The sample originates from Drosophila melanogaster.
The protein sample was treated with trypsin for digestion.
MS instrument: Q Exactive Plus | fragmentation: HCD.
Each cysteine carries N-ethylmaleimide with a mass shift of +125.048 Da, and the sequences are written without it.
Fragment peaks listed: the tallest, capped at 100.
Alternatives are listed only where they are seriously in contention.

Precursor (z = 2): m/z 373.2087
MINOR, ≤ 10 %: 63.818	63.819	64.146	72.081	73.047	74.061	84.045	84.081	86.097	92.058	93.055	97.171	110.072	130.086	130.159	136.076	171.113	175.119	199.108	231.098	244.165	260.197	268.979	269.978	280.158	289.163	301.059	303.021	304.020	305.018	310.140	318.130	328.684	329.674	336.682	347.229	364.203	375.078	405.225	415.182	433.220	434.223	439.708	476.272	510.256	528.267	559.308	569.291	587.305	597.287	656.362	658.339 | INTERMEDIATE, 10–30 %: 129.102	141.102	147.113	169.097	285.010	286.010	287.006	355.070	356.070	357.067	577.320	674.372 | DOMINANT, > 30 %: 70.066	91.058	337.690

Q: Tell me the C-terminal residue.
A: K (lysine).

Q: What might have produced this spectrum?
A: APTESLK, probability 0.99

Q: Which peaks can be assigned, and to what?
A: 70.07 immonium P, 74.06 immonium T, 84.05 immonium E-H2O, 84.08 immonium K-NH3, 86.10 immonium L/I, 129.10 y1-H2O, 130.09 y1-NH3, 141.10 a2, 147.11 y1, 169.10 b2, 171.11 int PT-CO, 199.11 int PT, 231.10 int TE, 260.20 y2, 280.16 y5-H2O++, 289.16 y5++, 318.13 int TES, 328.68 y6-H2O++, 337.69 y6++, 347.23 y3, 364.20 precursor-H2O++, 415.18 int PTES, 476.27 y4, 528.27 int PTESL, 559.31 y5-H2O, 577.32 y5, 656.36 y6-H2O, 674.37 y6

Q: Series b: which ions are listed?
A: b2.

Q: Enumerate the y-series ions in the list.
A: y1, y2, y3, y4, y5 and y6.

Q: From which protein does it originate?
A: FI04003p (CG1371-RA, B9EQR0), residues 600 to 606 (other genes whose proteins hold it: 2).